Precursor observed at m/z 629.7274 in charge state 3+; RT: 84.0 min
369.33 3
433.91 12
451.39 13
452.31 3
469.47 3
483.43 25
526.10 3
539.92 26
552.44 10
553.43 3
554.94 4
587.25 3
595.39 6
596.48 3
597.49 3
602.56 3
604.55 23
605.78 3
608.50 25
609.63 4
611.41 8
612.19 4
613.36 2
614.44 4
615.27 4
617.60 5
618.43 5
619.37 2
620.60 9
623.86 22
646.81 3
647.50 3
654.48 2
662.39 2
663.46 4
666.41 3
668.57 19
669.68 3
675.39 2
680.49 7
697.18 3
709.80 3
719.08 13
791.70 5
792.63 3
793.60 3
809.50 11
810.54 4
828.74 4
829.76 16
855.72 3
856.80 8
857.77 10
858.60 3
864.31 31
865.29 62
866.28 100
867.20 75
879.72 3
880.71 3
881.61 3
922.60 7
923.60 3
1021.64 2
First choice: [TMTpro]-K[TMTpro]EVIEQTK[TMTpro] (0.99)
PTMs: a TMTpro tag on the N-terminus, a TMTpro tag on K1 and a TMTpro tag on K8
Elemental formula: C66[13C]21H150N14[15N]6O24
Protein match: Nuclear receptor coactivator 4 (NCOA4, Q13772)
Organism: Homo sapiens
Observed mass: 1886.160 Da
Residues the ladder does not order: K1-E2
Marked peaks: 451.39 is y1, 552.44 is y2, 680.49 is y3, 809.50 is y4, 922.60 is y5, 1021.64 is y6, 433.91 is b2^2+, 483.43 is b3^2+, 539.92 is b4^2+, 604.55 is b5^2+, 668.57 is b6^2+, 719.08 is b7^2+, 663.46 is y3-NH3, 623.86 is parent-H2O^3+, 452.31 is y1 M+1, 553.43 is y2 M+1, 810.54 is y4 M+1, 923.60 is y5 M+1

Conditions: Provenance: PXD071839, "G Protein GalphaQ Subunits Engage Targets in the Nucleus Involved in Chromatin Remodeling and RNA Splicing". The analysed material came from Homo sapiens. Sample conditions: strain: HEK293A; material: cells; extract: streptavidin pulldown of biotinylated proteins; multiplexed conditions: Galphaq(Q209L)-TurboID, Galphaq(wild type)-TurboID, TurboID-CaaX control. Digestion protease: trypsin. The mass spectrometer used was Orbitrap Fusion, with CID as the fragmentation method. Fragment masses are of low resolution, good to about 0.5 m/z.